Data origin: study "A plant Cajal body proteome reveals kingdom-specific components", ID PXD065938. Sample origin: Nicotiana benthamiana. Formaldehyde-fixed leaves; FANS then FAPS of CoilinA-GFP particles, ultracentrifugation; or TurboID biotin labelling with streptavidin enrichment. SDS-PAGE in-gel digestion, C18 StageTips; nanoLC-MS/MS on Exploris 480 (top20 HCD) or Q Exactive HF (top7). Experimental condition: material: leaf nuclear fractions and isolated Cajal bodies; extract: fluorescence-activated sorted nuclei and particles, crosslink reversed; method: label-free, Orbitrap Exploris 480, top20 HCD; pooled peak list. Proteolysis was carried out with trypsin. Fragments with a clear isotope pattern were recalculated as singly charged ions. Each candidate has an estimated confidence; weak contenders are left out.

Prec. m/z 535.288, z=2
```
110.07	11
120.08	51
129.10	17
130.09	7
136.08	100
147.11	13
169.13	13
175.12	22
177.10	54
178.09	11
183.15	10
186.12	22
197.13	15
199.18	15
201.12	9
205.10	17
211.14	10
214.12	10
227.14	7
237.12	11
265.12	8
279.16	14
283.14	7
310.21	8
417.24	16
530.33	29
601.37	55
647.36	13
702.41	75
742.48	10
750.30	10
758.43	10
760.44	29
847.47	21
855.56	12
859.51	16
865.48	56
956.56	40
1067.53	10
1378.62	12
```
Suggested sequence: GFYTAILER (prob. 95%)
Mods: none
Formula: C50H76N12O14
Calculated monoisotopic mass: 1068.5604 Da
Backbone bonds with an ion: 6 of 8
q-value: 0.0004
Precursor neutral mass: 1068.561 Da
Annotated peaks: 136.08 (immonium Y), 702.41 (y6), 865.48 (y7), 601.37 (y5), 177.10 (a2), 120.08 (immonium F), 530.33 (y4), 175.12 (y1), 847.47 (y7-H2O), 205.10 (b2), 417.24 (y3), 237.12 (int YT-CO), 265.12 (int YT)